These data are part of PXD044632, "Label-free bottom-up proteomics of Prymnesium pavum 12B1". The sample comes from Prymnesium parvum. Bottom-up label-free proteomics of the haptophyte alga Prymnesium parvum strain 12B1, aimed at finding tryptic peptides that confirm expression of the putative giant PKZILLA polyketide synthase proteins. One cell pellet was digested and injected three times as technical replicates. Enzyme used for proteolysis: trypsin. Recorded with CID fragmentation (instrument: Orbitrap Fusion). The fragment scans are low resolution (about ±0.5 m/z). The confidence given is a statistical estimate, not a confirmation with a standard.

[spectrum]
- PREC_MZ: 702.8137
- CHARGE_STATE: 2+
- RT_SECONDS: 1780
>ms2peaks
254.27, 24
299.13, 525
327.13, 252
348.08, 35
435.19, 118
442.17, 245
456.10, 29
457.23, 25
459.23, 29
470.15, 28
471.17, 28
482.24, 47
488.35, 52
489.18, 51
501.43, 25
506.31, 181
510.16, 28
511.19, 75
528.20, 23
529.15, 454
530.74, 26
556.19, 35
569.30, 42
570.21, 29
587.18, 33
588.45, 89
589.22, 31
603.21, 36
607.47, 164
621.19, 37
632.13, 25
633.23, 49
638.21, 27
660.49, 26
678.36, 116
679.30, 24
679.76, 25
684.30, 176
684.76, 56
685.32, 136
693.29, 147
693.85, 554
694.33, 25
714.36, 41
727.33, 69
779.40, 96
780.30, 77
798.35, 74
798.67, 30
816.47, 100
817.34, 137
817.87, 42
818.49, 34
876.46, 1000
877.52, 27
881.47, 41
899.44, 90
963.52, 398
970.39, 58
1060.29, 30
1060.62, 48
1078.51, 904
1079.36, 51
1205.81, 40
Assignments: 348.08 y3 +NSK | 435.19 y4 +S | 506.31 y5 +A | 607.47 y6 +T | 678.36 y7 +A | 779.40 y8 +T | 876.46 y9 +P | 963.52 y10 +S | 482.24 y10²⁺ | 1078.51 y11 +D | 327.13 b2 +YY | 442.17 b3 +D | 529.15 b4 +S | 727.33 b6 +PT | 798.35 b7 +A | 899.44 b8 +T | 970.39 b9 +A | 488.35 y5-H2O | 511.19 b4-H2O | 881.47 b8-H2O | 299.13 a2 | 693.85 prec-H2O²⁺ | 679.30 y7+i | 877.52 y9+i | 1079.36 y11+i
What it could be:
  YYDSPTATASNSK: almost certain, 99%
Modifications: none
Formula: C60H89N15O24
Monoisotopic mass: 1403.6205 Da
Explained intensity: 75%
Bond coverage: 9 of 12
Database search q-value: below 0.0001
Precursor neutral mass: 1403.613 Da